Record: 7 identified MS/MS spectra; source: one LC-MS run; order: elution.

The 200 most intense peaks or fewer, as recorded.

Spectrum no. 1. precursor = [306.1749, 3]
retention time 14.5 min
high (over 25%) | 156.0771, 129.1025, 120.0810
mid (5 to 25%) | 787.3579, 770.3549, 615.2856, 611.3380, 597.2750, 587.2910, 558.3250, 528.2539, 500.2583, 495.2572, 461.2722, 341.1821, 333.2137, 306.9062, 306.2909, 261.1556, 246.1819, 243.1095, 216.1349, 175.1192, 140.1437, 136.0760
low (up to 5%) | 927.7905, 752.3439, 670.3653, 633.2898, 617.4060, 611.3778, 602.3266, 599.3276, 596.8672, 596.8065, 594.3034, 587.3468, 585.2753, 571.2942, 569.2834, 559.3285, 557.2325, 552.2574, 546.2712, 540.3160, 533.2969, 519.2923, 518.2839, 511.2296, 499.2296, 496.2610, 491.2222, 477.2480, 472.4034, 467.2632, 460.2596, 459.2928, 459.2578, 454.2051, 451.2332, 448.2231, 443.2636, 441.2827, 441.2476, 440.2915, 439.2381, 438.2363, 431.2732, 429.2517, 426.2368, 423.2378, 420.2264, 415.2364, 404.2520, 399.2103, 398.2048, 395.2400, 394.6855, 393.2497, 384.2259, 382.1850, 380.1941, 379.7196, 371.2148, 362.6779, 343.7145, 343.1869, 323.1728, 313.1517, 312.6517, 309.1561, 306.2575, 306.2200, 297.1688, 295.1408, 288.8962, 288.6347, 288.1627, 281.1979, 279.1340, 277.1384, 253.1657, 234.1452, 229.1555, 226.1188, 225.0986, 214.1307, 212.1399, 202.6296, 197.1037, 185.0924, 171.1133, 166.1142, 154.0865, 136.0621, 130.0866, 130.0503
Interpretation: ETKPGASKV, 0.90
PTMs: none
Elemental formula: C39H69N11O14
Monoisotopic mass: 915.5025 Da
Bonds covered: 6 of 8
Order not fixed by the main ion series: E1-T2, K8-V9
Peak identities: 202.63 = y(4)(2+), 229.16 = y(2)-NH3, 246.18 = y(2), 333.21 = y(3), 341.18 = b(3)-H2O, 343.71 = y(7)(2+), 404.25 = y(4), 438.24 = b(4)-H2O, 439.24 = b(4)-H2O iso1, 443.26 = y(5)-H2O, 461.27 = y(5), 495.26 = b(5)-H2O, 496.26 = b(5)-H2O iso1, 540.32 = y(6)-H2O, 558.33 = y(6), 559.33 = y(6) iso1

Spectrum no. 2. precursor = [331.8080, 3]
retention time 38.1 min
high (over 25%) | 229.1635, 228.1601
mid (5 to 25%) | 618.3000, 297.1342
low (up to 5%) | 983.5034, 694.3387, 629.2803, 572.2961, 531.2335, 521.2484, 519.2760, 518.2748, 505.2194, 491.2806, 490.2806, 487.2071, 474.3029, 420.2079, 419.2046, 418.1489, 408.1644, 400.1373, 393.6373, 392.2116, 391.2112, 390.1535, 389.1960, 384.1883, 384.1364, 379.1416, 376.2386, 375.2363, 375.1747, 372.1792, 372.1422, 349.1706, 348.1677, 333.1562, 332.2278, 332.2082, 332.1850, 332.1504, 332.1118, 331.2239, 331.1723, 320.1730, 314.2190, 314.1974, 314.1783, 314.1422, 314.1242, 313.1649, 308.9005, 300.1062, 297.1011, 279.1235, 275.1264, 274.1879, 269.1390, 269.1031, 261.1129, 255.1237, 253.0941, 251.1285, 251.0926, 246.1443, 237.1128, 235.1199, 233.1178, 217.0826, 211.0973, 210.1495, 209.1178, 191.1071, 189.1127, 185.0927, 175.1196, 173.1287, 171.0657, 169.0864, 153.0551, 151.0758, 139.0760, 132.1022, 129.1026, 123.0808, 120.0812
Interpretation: DEMPHHDL, 0.90
PTMs: none
Elemental formula: C41H60N12O15S
Monoisotopic mass: 992.4022 Da
Bonds covered: 5 of 7
Order not fixed by the main ion series: D1-E2, H6-D7
Peak identities: 132.10 = y(1), 217.08 = a(2), 375.17 = y(6)(2+), 384.19 = y(3), 521.25 = y(4), 618.30 = y(5)

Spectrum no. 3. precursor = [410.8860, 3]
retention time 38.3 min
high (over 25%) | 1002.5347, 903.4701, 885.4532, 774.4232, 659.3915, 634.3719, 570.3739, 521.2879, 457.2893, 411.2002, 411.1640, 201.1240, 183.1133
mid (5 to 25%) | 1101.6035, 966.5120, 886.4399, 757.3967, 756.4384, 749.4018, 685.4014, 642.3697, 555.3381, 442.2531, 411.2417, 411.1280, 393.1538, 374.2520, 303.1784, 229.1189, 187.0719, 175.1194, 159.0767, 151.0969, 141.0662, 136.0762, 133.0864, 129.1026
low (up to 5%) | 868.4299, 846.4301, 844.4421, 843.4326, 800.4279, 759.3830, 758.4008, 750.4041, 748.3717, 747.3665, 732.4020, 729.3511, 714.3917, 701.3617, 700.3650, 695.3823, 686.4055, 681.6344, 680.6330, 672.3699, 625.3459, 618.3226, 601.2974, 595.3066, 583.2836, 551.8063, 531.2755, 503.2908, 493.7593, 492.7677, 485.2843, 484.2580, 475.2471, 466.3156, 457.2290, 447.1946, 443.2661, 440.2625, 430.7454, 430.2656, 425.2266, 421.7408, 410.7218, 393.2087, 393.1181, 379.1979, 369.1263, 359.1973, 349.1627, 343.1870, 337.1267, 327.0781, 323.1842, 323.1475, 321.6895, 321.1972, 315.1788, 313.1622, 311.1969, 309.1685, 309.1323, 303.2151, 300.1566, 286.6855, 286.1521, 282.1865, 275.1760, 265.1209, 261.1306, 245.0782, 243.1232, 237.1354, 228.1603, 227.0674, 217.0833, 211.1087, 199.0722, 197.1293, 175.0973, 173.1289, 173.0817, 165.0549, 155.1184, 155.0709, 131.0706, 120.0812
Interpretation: EVVEDSLRQR, 0.99
PTMs: none
Elemental formula: C50H87N17O19
Monoisotopic mass: 1229.6364 Da
Bonds covered: 8 of 9
Order not fixed by the main ion series: L7-R8
Peak identities: 175.12 = y(1), 201.12 = a(2), 211.11 = b(2)-H2O, 217.08 = internal-ED-CO, 227.07 = internal-ED-H2O, 229.12 = b(2), 245.08 = internal-ED, 286.15 = y(2)-NH3, 286.69 = y(4)(2+), 303.18 = y(2), 321.20 = y(5)-H2O(2+), 321.69 = y(5)-NH3(2+), 379.20 = y(6)-NH3(2+), 442.25 = y(3)-NH3, 457.23 = b(4), 485.28 = internal-SLRQ, 492.77 = y(8)-H2O(2+), 555.34 = y(4)-NH3, 642.37 = y(5)-NH3, 659.39 = y(5), 757.40 = y(6)-NH3, 758.40 = y(6)-NH3 iso1, 774.42 = y(6), 885.45 = y(7)-H2O, 886.44 = y(7)-NH3, 903.47 = y(7), 1002.53 = y(8), 1101.60 = y(9)

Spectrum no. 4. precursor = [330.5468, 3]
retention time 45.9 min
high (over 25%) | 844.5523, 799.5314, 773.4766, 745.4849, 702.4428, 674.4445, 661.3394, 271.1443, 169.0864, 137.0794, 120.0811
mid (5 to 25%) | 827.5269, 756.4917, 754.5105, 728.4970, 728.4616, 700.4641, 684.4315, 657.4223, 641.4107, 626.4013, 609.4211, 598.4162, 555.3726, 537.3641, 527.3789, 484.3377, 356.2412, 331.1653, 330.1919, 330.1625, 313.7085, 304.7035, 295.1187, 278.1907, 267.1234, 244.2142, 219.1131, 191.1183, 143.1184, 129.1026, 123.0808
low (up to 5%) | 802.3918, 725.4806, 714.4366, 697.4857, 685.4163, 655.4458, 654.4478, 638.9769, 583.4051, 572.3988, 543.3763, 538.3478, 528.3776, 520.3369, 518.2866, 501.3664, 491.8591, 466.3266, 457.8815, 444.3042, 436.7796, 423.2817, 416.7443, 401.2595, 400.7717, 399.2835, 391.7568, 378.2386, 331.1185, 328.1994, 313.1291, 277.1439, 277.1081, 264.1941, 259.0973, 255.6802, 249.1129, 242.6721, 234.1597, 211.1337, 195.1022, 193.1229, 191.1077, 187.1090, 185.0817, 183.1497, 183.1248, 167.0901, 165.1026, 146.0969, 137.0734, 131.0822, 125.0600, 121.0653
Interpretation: RAKKAFAVV, 0.99
PTMs: none
Elemental formula: C46H80N14O10
Monoisotopic mass: 988.6182 Da
Bonds covered: 6 of 8
Order not fixed by the main ion series: R1-K3
Peak identities: 120.08 = Imm-F, 234.16 = b(4)-NH3(2+), 242.67 = b(4)(2+), 278.19 = b(5)(2+), 356.24 = b(3), 378.24 = b(7)-H2O(2+), 436.78 = b(8)(2+), 466.33 = b(4)-H2O, 484.34 = b(4), 527.38 = a(5), 528.38 = a(5) iso1, 537.36 = b(5)-H2O, 538.35 = b(5)-NH3, 555.37 = b(5), 674.44 = a(6), 684.43 = b(6)-H2O, 685.42 = b(6)-NH3, 702.44 = b(6), 745.48 = a(7), 773.48 = b(7)

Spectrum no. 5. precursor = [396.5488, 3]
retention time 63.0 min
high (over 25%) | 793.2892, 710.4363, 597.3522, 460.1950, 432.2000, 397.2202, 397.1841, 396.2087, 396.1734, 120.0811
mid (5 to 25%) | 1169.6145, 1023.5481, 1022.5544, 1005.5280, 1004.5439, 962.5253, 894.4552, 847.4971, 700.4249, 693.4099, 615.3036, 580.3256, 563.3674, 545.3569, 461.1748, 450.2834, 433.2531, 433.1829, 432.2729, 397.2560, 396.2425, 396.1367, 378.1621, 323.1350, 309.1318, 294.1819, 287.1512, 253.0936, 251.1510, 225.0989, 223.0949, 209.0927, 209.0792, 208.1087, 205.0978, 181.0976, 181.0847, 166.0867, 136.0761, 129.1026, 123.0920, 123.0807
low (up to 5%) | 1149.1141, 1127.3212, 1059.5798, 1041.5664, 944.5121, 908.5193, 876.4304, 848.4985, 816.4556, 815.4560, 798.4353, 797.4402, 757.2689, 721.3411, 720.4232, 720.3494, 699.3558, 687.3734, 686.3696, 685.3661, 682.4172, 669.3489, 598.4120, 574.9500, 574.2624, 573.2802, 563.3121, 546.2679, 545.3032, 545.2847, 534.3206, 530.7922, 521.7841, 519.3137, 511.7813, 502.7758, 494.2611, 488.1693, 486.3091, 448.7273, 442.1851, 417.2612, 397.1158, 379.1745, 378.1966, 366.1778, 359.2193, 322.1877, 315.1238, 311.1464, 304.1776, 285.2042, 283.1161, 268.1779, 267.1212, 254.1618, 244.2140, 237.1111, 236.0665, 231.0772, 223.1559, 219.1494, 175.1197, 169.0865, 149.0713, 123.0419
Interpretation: QPDHLFRKF, 0.99
PTMs: none
Elemental formula: C56H82N16O13
Monoisotopic mass: 1186.6247 Da
Bonds covered: 8 of 8
Order not fixed by the main ion series: none
Peak identities: 120.08 = Imm-F, 166.09 = y(1), 208.11 = b(2)-H2O, 209.09 = b(2)-NH3, 223.16 = internal-HL-CO, 225.10 = internal-DH-CO, 251.15 = internal-HL, 253.09 = internal-DH, 285.20 = internal-RK, 294.18 = y(2), 304.18 = internal-FR, 323.14 = b(3)-H2O, 366.18 = internal-DHL, 417.26 = internal-LFR, 432.27 = y(3)-H2O, 433.25 = y(3)-NH3, 450.28 = y(3), 460.20 = b(4)-H2O, 461.17 = b(4)-NH3, 502.78 = b(8)-H2O(2+), 511.78 = b(8)(2+), 545.36 = internal-LFRK, 573.28 = b(5)-H2O, 574.26 = b(5)-NH3, 580.33 = y(4)-NH3, 597.35 = y(4), 693.41 = y(5)-NH3, 710.44 = y(5), 720.35 = b(6)-H2O, 847.50 = y(6), 848.50 = y(6) iso1, 894.46 = b(7), 944.51 = y(7)-H2O, 962.53 = y(7), 1004.54 = b(8)-H2O, 1005.53 = b(8)-NH3, 1022.55 = b(8), 1041.57 = y(8)-H2O, 1059.58 = y(8)

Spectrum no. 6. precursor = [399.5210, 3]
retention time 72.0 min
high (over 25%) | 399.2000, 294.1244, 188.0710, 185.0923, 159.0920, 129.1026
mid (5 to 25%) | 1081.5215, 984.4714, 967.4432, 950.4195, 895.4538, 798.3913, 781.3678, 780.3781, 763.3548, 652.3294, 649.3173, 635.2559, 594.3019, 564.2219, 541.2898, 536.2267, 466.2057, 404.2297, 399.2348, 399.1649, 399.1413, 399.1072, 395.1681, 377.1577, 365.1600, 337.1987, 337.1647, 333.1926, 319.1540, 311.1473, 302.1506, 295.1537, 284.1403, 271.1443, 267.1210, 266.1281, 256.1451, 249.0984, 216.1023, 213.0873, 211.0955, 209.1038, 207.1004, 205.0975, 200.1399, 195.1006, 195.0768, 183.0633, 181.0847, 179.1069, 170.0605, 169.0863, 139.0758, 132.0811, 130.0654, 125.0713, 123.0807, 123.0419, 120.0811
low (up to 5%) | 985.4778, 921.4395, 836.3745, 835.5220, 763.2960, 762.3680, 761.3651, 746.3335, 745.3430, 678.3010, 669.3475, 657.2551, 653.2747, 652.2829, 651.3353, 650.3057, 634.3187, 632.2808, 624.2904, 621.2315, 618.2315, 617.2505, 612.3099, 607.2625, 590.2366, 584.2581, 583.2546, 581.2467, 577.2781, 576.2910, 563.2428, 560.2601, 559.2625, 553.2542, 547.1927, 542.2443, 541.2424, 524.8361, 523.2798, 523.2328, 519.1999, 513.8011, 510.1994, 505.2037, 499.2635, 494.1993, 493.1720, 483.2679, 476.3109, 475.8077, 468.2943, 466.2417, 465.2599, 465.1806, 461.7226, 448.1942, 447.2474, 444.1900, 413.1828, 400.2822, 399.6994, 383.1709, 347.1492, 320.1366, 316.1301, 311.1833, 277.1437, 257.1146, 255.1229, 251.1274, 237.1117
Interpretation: DPWEQHAKW, 0.99
PTMs: none
Elemental formula: C56H73N15O15
Monoisotopic mass: 1195.5411 Da
Bonds covered: 8 of 8
Order not fixed by the main ion series: none
Peak identities: 159.09 = Imm-W, 185.09 = a(2), 195.08 = b(2)-H2O, 205.10 = y(1), 213.09 = b(2), 333.19 = y(2), 337.16 = internal-QHA, 337.20 = internal-HAK, 377.16 = internal-EQH-H2O, 395.17 = internal-EQH, 404.23 = y(3), 413.18 = internal-PWE, 444.19 = internal-WEQ, 465.26 = internal-QHAK, 466.21 = internal-EQHA, 510.20 = b(4)-H2O, 523.28 = y(4)-H2O, 541.24 = internal-PWEQ, 541.29 = y(4), 542.24 = internal-PWEQ iso1, 581.25 = internal-WEQH, 669.35 = y(5), 678.30 = internal-PWEQH, 780.38 = y(6)-H2O, 781.37 = y(6)-NH3, 798.39 = y(6), 967.44 = y(7)-NH3, 984.47 = y(7), 985.48 = y(7) iso1, 1081.52 = y(8)

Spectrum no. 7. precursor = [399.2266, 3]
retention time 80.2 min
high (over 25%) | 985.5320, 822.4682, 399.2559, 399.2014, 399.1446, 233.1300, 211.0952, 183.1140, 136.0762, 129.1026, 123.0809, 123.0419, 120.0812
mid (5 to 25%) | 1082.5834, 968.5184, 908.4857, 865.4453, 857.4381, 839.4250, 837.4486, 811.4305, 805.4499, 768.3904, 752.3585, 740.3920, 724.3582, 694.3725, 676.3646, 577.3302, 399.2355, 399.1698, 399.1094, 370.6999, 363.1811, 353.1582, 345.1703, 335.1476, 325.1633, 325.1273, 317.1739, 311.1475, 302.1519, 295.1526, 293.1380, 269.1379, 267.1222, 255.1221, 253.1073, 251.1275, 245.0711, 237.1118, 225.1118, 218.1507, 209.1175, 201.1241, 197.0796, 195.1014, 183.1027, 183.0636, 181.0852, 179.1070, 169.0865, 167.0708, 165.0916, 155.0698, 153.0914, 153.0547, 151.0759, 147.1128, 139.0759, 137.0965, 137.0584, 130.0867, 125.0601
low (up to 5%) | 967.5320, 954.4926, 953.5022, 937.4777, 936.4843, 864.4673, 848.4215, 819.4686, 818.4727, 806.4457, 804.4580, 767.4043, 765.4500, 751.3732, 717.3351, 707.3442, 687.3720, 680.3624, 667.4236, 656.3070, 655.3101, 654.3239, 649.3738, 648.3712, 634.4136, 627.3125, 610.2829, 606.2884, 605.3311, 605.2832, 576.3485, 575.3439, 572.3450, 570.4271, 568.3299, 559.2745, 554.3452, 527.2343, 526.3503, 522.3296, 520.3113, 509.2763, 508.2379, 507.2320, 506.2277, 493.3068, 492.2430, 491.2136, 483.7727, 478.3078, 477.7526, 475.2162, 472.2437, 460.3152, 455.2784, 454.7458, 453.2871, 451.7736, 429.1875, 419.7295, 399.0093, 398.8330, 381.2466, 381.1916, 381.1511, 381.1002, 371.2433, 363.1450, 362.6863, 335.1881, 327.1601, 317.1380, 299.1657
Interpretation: IPYGMRFIAK, 0.99
PTMs: none
Elemental formula: C57H90N14O12S
Monoisotopic mass: 1194.6583 Da
Bonds covered: 9 of 9
Order not fixed by the main ion series: none
Peak identities: 120.08 = Imm-F, 129.10 = y(1)-H2O, 130.09 = y(1)-NH3, 136.08 = Imm-Y, 147.11 = y(1), 201.12 = y(2)-NH3, 218.15 = y(2), 345.17 = internal-GMR, 478.31 = y(4), 492.24 = internal-GMRF, 508.24 = internal-YGMR, 634.41 = y(5), 752.36 = internal-PYGMRF, 765.45 = y(6), 805.45 = y(7)-NH3, 822.47 = y(7), 837.45 = a(7), 848.42 = b(7)-NH3, 865.45 = b(7), 968.52 = y(8)-NH3, 985.53 = y(8), 1082.58 = y(9)

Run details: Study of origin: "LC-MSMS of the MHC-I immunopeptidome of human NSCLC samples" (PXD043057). Source species: Homo sapiens. Conditions of this sample: material: lung tumor tissue; clinical group: non-small cell lung carcinoma; extract: MHC class I immunoprecipitation (W6/32), eluted peptides. The samples were not digested with a protease. Measurements were performed with orbitrap as the instrument.